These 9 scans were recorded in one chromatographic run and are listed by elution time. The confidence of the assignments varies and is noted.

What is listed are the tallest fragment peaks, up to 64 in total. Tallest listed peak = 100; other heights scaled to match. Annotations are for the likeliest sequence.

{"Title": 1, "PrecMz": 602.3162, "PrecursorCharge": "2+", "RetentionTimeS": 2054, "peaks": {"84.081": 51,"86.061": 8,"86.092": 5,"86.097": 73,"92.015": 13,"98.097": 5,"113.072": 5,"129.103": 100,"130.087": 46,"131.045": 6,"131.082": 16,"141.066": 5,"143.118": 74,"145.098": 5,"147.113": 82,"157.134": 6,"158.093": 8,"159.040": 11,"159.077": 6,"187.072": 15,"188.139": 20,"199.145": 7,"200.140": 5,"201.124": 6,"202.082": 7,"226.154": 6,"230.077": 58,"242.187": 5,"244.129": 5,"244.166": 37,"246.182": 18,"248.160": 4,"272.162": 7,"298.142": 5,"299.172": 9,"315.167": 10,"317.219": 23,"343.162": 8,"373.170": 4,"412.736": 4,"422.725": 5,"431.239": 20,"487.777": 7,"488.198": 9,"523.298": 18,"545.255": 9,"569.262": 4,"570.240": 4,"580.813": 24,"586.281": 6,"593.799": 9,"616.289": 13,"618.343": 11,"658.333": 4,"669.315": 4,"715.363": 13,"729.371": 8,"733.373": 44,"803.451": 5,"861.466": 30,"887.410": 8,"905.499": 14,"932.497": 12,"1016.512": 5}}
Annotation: 147.113 [y_1] | 246.182 [y_2] | 317.219 [y_3] | 618.343 [y_6] | 733.373 [y_7] | 861.466 [y_8] | 431.239 [y_8++] | 487.777 [y_9++] | 523.298 [y_10++] | 159.040 [b_1] | 230.077 [b_2] | 343.162 [b_3] | 586.281 [b_5] | 887.410 [b_8] | 129.103 [y_1-H2O] | 130.087 [y_1-NH3] | 715.363 [y_7-H2O] | 422.725 [y_8-NH3++] | 569.262 [b_5-NH3] | 131.045 [a_1] | 202.082 [a_2] | 315.167 [a_3] | 593.799 [precursor-NH3++] | 159.077 [DA-CO internal] | 187.072 [DA internal] | 242.187 [LK internal] | 244.129 [KD internal] | 373.170 [SVDA internal] | 84.081 [K-NH3 immonium] | 86.097 [L/I immonium]
Interpretation: [+43.0058]-DALKDSVDAVK - probable, 90%
Bond coverage: 8 of 10

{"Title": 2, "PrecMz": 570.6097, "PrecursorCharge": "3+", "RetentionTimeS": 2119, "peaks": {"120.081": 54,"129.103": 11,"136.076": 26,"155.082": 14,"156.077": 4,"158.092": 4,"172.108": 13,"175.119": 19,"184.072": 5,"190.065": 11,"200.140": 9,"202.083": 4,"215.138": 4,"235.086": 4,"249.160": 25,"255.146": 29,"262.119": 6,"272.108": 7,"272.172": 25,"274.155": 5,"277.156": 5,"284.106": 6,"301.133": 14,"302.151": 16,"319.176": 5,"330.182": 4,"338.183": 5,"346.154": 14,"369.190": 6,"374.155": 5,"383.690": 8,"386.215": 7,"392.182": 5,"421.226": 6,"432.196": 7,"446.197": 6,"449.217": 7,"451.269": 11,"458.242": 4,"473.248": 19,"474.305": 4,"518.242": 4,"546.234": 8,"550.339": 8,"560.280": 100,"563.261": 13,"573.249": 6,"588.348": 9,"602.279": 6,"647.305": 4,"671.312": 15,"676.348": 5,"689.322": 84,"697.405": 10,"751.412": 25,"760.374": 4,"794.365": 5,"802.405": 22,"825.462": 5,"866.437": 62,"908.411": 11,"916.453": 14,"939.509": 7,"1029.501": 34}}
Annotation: 175.119 [y_1] | 272.172 [y_2] | 386.215 [y_3] | 473.248 [y_4] | 560.280 [y_5] | 689.322 [y_6] | 802.405 [y_7] | 916.453 [y_8] | 346.154 [b_2] | 794.365 [b_6] | 908.411 [b_7] | 158.092 [y_1-NH3] | 255.146 [y_2-NH3] | 369.190 [y_3-NH3] | 671.312 [y_6-H2O] | 446.197 [b_7-NH3++] | 190.065 [a_1] | 155.082 [PG internal] | 184.072 [SN-H2O internal] | 202.083 [SN internal] | 262.119 [FN internal] | 302.151 [PGF internal] | 449.217 [PGFF internal] | 563.261 [PGFFN internal] | 676.348 [PGFFNL internal] | 120.081 [F immonium]
Interpretation: [+57.0215]-C[+57.0215]KPGFFNLESSNPR - likely, 70%

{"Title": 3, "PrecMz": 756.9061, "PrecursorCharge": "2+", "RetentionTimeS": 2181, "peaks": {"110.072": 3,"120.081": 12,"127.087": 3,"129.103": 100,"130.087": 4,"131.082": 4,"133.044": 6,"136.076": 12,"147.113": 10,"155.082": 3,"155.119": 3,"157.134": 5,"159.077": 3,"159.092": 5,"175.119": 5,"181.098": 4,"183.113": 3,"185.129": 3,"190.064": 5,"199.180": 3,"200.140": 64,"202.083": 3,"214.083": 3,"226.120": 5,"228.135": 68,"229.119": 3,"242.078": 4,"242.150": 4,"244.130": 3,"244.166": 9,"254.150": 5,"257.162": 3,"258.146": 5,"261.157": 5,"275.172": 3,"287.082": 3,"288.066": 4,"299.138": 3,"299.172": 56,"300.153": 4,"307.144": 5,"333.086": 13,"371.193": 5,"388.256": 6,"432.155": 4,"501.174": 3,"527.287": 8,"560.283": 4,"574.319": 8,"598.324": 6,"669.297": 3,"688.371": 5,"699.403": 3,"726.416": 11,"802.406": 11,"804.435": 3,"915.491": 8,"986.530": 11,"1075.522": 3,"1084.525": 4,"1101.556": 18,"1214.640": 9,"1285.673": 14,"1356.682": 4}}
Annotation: 147.113 [y_1] | 275.172 [y_2] | 388.256 [y_3] | 574.319 [y_5] | 802.406 [y_7] | 915.491 [y_8] | 986.530 [y_9] | 1101.556 [y_10] | 1214.640 [y_11] | 1285.673 [y_12] | 228.135 [b_2] | 299.172 [b_3] | 527.287 [b_5] | 598.324 [b_6] | 130.087 [y_1-NH3] | 257.162 [y_2-H2O] | 258.146 [y_2-NH3] | 1084.525 [y_10-NH3] | 129.103 [a_1] | 200.140 [a_2] | 157.134 [AI-CO internal] | 185.129 [AI internal] | 229.119 [ID internal] | 242.150 [LQ internal] | 300.153 [AID internal] | 371.193 [ELQ internal]
Interpretation: [+57.0215]-VAAIDALNNGELQK - likely, 70%

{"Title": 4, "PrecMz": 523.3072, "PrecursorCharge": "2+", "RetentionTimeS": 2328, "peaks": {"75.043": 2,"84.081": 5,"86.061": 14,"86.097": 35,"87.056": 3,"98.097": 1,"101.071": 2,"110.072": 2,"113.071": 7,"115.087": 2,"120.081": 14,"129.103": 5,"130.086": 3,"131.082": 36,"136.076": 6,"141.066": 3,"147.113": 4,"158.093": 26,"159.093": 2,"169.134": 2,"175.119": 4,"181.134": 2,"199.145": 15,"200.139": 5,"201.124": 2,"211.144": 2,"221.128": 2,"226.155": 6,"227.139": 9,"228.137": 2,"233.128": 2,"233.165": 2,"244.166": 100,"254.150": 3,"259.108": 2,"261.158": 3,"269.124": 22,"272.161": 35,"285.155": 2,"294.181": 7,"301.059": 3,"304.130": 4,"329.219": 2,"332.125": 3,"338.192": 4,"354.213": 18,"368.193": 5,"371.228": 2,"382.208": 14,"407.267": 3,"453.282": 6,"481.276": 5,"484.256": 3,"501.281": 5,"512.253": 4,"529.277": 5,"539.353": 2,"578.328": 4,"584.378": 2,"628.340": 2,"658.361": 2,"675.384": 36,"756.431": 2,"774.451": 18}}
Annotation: 147.113 [y_1] | 294.181 [y_2] | 407.267 [y_3] | 261.158 [y_4++] | 578.328 [y_5] | 675.384 [y_6] | 338.192 [y_6++] | 774.451 [y_7] | 272.161 [b_2] | 371.228 [b_3] | 129.103 [y_1-H2O] | 130.086 [y_1-NH3] | 658.361 [y_6-NH3] | 254.150 [b_2-H2O] | 131.082 [a_1] | 244.166 [a_2] | 200.139 [NI-CO internal] | 228.137 [NI internal] | 269.124 [PGN internal] | 285.155 [GNI internal] | 368.193 [VPGN internal] | 382.208 [PGNI internal] | 529.277 [PGNIF internal] | 84.081 [K-NH3 immonium] | 86.097 [L/I immonium] | 87.056 [N immonium] | 120.081 [F immonium]
Interpretation: [+57.0215]-TIVPGNIFK - likely, 65%

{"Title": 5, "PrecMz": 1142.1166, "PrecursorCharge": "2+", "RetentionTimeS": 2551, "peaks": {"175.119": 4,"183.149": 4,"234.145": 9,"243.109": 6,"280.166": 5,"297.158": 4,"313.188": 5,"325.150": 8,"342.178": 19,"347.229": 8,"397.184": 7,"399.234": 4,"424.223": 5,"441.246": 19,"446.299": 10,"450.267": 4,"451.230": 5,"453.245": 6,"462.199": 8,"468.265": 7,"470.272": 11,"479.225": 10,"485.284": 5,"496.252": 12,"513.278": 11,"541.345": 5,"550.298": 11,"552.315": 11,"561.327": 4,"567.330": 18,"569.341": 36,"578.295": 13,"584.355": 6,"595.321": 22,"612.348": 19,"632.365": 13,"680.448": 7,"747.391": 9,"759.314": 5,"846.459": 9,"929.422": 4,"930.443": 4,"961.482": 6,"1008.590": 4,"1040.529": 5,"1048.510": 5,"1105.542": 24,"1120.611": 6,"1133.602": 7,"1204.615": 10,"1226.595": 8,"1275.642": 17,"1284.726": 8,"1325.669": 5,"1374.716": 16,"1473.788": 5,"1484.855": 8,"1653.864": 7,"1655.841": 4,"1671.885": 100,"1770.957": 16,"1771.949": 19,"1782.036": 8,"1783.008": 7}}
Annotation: 234.145 [y_2] | 347.229 [y_3] | 446.299 [y_4] | 561.327 [y_5] | 632.365 [y_6] | 747.391 [y_7] | 846.459 [y_8] | 961.482 [y_9] | 1048.510 [y_10] | 1105.542 [y_11] | 1204.615 [y_12] | 1275.642 [y_13] | 1374.716 [y_14] | 1473.788 [y_15] | 1671.885 [y_17] | 1770.957 [y_18] | 513.278 [b_4] | 612.348 [b_5] | 1008.590 [b_9] | 1653.864 [y_17-H2O] | 397.184 [b_3-NH3] | 496.252 [b_4-NH3] | 595.321 [b_5-NH3] | 485.284 [a_4] | 584.355 [a_5] | 1133.602 [precursor-NH3++] | 243.109 [QN internal] | 313.188 [NVV internal] | 342.178 [QNV internal] | 441.246 [QNVV internal] | 1771.949 [y_18 M+1]
Interpretation: [+43.0058]-KQNVVPTVVAVGSDVDADVLSK - probable, 85%
Bond coverage: 16 of 21

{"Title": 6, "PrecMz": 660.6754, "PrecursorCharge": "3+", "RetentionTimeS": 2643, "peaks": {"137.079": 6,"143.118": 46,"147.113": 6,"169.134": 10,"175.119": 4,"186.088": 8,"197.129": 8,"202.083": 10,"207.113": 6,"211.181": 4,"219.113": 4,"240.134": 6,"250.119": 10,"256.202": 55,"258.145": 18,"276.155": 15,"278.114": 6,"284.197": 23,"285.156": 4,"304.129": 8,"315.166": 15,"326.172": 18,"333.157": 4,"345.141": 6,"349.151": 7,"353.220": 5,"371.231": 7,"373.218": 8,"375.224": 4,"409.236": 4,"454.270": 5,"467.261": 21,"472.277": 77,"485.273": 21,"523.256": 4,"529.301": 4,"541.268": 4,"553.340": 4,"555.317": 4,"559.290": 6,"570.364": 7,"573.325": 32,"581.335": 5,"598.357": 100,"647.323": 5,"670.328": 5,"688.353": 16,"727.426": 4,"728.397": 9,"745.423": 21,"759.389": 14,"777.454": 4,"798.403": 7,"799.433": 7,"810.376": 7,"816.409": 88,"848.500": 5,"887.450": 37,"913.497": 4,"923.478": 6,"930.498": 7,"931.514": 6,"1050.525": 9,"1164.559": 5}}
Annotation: 147.113 [y_1] | 276.155 [y_2] | 375.224 [y_3] | 472.277 [y_4] | 573.325 [y_5] | 688.353 [y_6] | 759.389 [y_7] | 816.409 [y_8] | 887.450 [y_9] | 1164.559 [y_11] | 284.197 [b_2] | 371.231 [b_3] | 485.273 [b_4] | 598.357 [b_5] | 745.423 [b_6] | 930.498 [b_8] | 258.145 [y_2-H2O] | 454.270 [y_4-H2O] | 555.317 [y_5-H2O] | 798.403 [y_8-H2O] | 353.220 [b_3-H2O] | 467.261 [b_4-H2O] | 581.335 [b_5-NH3] | 728.397 [b_6-NH3] | 799.433 [b_7-NH3] | 143.118 [a_1] | 256.202 [a_2] | 570.364 [a_5] | 169.134 [PV-CO internal] | 186.088 [AN internal] | 197.129 [PV internal] | 202.083 [SN internal] | 219.113 [FA internal] | 250.119 [NY-CO internal] | 278.114 [NY internal] | 315.166 [LSN internal] | 326.172 [PVE internal] | 333.157 [FAN internal] | 345.141 [GADT internal] | 349.151 [ANY internal]
Interpretation: [+57.0215]-LLSNLFANYAGADTPVEK - likely, 70%

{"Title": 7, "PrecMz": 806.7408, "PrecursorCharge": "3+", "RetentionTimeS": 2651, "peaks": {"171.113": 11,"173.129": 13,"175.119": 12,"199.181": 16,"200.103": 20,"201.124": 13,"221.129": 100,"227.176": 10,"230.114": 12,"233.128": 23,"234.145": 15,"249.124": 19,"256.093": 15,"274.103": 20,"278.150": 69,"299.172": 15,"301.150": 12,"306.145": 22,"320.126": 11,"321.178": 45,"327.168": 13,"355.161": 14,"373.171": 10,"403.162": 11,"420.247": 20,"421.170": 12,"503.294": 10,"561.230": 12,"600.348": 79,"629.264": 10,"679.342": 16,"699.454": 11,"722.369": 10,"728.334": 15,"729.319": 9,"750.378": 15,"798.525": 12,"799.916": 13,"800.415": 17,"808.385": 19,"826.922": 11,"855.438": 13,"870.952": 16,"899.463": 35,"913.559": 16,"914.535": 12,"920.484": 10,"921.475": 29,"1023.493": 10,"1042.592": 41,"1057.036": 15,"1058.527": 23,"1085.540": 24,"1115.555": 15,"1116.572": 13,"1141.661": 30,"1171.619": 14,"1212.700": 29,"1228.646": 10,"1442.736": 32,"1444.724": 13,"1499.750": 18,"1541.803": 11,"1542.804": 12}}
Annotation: 234.145 [y_2] | 321.178 [y_3] | 420.247 [y_4] | 679.342 [y_6] | 808.385 [y_7] | 921.475 [y_8] | 1115.555 [y_9] | 1228.646 [y_10] | 1442.736 [y_12] | 1499.750 [y_13] | 750.378 [y_13++] | 799.916 [y_14++] | 899.463 [y_16++] | 1057.036 [y_19++] | 1085.540 [y_20++] | 249.124 [b_2] | 306.145 [b_3] | 421.170 [b_4] | 855.438 [y_15-NH3++] | 403.162 [b_4-H2O] | 221.129 [a_2] | 278.150 [a_3] | 171.113 [VA internal] | 173.129 [TV-CO internal] | 200.103 [AQ internal] | 201.124 [TV internal] | 256.093 [GDT-H2O internal] | 274.103 [GDT internal] | 299.172 [VAQ internal] | 320.126 [FGD internal] | 373.171 [GDTV internal] | 800.415 [y_14++ M+1]
Interpretation: TFGDTVAQVGDVLH[+57.0215]LEC[+57.0215]VVSSK - possible, 55%

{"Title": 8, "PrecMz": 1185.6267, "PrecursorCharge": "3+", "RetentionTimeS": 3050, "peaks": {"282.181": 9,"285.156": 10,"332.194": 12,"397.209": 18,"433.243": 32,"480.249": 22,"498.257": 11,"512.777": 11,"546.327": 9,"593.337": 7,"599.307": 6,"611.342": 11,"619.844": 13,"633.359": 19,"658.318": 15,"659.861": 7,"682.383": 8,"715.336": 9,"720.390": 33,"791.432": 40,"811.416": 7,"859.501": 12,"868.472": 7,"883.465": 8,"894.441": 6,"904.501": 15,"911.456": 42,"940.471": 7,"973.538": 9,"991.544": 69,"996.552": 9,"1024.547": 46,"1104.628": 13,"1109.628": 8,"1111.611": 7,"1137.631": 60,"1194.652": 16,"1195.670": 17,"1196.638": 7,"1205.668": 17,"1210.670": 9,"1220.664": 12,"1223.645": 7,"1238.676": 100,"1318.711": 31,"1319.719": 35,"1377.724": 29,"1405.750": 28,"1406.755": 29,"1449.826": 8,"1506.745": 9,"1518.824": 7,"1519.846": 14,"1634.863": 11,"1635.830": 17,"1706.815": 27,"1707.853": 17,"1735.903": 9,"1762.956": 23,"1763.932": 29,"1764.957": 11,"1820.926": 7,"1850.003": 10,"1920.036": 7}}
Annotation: 332.194 [y_3] | 433.243 [y_4] | 546.327 [y_5] | 633.359 [y_6] | 720.390 [y_7] | 791.432 [y_8] | 904.501 [y_9] | 991.544 [y_10] | 1104.628 [y_11] | 1205.668 [y_12] | 1377.724 [y_14] | 1506.745 [y_15] | 1635.830 [y_16] | 1706.815 [y_17] | 658.318 [b_5] | 715.336 [b_6] | 911.456 [b_8] | 1024.547 [b_9] | 512.777 [b_9++] | 1137.631 [b_10] | 1238.676 [b_11] | 619.844 [b_11++] | 1519.846 [b_14] | 1634.863 [b_15] | 1735.903 [b_16] | 868.472 [b_16++] | 1920.036 [b_18] | 973.538 [y_10-H2O] | 894.441 [b_8-NH3] | 1220.664 [b_11-H2O] | 1318.711 [b_12-NH3] | 659.861 [b_12-NH3++] | 883.465 [a_8] | 996.552 [a_9] | 1109.628 [a_10] | 282.181 [PLA internal] | 397.209 [PLAD internal] | 498.257 [PLADT internal] | 611.342 [PLADTI internal] | 1319.719 [b_12-NH3 M+1]
Interpretation: [+43.0058]-SLREEGPVILTPLADTIAEEGDTISLASSITNAK - likely, 80%

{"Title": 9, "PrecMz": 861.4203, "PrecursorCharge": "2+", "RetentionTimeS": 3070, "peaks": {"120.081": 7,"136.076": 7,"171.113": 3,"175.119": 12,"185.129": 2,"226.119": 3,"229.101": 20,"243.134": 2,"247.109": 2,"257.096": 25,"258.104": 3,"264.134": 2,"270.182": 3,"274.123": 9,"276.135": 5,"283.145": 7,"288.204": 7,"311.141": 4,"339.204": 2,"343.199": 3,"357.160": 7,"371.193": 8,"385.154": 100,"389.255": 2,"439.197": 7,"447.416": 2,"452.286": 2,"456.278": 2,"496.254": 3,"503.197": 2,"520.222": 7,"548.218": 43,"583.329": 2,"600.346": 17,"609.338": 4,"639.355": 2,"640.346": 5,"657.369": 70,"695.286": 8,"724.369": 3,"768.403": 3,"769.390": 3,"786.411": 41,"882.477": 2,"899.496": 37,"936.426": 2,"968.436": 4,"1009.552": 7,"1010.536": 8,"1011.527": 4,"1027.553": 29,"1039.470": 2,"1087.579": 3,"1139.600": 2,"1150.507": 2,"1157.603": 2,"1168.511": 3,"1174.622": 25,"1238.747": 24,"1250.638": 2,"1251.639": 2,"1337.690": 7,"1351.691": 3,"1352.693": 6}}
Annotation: 175.119 [y_1] | 288.204 [y_2] | 389.255 [y_3] | 600.346 [y_5] | 657.369 [y_6] | 786.411 [y_7] | 899.496 [y_8] | 1027.553 [y_9] | 1174.622 [y_10] | 1337.690 [y_11] | 274.123 [b_2] | 385.154 [b_3] | 548.218 [b_4] | 695.286 [b_5] | 936.426 [b_7] | 639.355 [y_6-H2O] | 640.346 [y_6-NH3] | 768.403 [y_7-H2O] | 769.390 [y_7-NH3] | 882.477 [y_8-NH3] | 1009.552 [y_9-H2O] | 1010.536 [y_9-NH3] | 1157.603 [y_10-NH3] | 357.160 [a_3] | 520.222 [a_4] | 243.134 [LE internal] | 276.135 [FQ internal] | 283.145 [YF-CO internal] | 311.141 [YF internal] | 371.193 [QLE internal] | 439.197 [YFQ internal] | 120.081 [F immonium] | 136.076 [Y immonium]
Interpretation: C[+57.0215]LQ[-17.0265]YFQLEGPNTIR - likely, 75%

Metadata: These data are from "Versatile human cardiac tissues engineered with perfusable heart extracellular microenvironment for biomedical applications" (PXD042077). The sample was obtained from Sus scrofa domesticus. Recorded for this sample: material: decellularized heart extracellular matrix hydrogel. Proteins were cut into peptides with trypsin. Spectra were recorded on Q Exactive HF using HCD fragmentation.